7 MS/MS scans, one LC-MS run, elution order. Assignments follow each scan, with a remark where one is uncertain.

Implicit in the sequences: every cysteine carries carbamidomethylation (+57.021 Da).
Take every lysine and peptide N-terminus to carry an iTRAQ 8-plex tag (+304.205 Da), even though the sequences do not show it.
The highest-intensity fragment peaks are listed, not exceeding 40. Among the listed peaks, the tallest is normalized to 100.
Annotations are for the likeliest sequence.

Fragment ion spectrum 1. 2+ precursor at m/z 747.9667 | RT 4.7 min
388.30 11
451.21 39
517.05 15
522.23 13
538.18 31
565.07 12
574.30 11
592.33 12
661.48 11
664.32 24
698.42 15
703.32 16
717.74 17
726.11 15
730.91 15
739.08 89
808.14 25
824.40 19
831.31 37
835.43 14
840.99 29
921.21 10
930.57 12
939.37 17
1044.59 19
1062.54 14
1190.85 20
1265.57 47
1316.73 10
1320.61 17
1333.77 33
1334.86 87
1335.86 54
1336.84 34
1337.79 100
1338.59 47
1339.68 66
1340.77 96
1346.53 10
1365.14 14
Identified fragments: y4-18^2+ (388.30); y1 (451.21); y2 (565.07); b2 (574.30); y3 (664.32); p-18^2+ (739.08); b4 (831.31); y5 (921.21); b5 (930.57); b6 (1044.59)
Candidate sequences:
  LRQEVNK - 55%
  none of these - 45%
Precursor neutral mass: 1493.919 Da

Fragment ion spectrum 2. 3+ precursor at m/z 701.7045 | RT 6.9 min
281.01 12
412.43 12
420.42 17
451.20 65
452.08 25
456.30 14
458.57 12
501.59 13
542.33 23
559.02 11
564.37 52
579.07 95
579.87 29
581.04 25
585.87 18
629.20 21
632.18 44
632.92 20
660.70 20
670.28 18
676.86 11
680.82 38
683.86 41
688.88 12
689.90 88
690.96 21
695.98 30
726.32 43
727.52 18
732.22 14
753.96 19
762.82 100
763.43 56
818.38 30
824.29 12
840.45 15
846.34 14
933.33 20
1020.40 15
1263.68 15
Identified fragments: no assignments
Candidate sequences: none found
Precursor neutral mass: 2102.092 Da

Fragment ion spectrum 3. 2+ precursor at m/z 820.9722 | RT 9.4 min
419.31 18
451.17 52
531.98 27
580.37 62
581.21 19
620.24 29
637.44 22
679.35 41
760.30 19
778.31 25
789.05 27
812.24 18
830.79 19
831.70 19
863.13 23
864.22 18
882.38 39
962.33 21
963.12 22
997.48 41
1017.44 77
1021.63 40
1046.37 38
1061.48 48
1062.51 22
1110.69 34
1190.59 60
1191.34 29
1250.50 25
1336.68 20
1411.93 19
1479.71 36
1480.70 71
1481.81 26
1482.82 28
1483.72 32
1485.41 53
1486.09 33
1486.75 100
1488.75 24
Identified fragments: y1 (451.17); y2 (580.37); y2 isotope (581.21); b3 (620.24); y3 (679.35); y4-18 (760.30); y4 (778.31); b5 (863.13); b6 (962.33); y6 (1021.63); b7 (1061.48); b7 isotope (1062.51); b8 (1190.59)
Candidate sequences:
  SVENEVVEK - 80%
  none of these - 20%
Precursor neutral mass: 1639.930 Da

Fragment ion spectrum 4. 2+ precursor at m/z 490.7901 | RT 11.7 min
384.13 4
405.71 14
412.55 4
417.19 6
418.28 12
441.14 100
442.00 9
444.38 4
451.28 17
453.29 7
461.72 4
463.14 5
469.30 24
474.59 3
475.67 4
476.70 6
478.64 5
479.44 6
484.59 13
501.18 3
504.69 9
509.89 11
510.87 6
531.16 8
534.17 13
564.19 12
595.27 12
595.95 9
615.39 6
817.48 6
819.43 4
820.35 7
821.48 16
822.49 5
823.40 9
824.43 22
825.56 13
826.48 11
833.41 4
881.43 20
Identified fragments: no assignments
Candidate sequences: none found
Precursor neutral mass: 979.566 Da

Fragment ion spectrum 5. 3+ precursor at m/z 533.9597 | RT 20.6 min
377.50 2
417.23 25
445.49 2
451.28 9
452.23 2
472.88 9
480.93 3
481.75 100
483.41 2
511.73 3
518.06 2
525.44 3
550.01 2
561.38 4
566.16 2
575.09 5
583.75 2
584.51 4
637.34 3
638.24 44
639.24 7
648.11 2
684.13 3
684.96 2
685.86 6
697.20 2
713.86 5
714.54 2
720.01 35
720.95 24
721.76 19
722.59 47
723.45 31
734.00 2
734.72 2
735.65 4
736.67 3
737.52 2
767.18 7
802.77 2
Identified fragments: no assignments
Candidate sequences: unidentified
Precursor neutral mass: 1598.857 Da

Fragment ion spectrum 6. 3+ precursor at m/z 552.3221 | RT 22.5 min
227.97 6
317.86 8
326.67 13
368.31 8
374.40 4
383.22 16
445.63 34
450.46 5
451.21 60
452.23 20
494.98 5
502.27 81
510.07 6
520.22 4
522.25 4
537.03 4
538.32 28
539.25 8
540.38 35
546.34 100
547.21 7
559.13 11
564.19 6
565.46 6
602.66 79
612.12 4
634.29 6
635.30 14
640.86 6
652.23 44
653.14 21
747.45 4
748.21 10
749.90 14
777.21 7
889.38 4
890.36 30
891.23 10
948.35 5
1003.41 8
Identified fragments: y3^2+ (326.67); y4^2+ (383.22); b5^2+ (445.63); y1 (451.21); y1 isotope (452.23); b6^2+ (502.27); y2-18 (520.22); y2 (538.32); y2 isotope (539.25); p-18^3+ (546.34); b7^2+ (559.13); b8^2+ (602.66); y3-18 (634.29); y3-17 (635.30); y3 (652.23); y3 isotope (653.14); y4-18 (747.45); b4 (777.21); b5 (890.36); b5 isotope (891.23); b6 (1003.41)
Candidate sequences:
  IDDELLNSK - 90%
Modifications: only the fixed ones
Explained intensity: 80%
Precursor neutral mass: 1653.944 Da
Order taken from the database: I1-E4

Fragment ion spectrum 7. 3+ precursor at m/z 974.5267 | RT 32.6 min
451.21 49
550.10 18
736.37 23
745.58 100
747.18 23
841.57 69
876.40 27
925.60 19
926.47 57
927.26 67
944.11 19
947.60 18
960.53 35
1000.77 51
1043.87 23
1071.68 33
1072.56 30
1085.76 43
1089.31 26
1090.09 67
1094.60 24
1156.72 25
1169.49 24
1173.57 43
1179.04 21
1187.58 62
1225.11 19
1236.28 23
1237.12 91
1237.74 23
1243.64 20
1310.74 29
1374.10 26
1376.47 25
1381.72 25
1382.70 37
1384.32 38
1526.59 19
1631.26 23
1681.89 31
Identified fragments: no assignments
Candidate sequences: no reliable match
Precursor neutral mass: 2920.558 Da

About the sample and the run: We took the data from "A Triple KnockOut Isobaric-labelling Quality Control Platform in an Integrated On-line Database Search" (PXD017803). Organism of origin: Saccharomyces cerevisiae. Yeast digests labelled with TMTpro following the SL-TMT protocol; analysed on Orbitrap Fusion/Fusion Lumos by real-time search SPS-MS3 or high-resolution MS2. The sample was digested using trypsin. Fragmentation method: CID. Fragment m/z values are accurate only to about 0.5.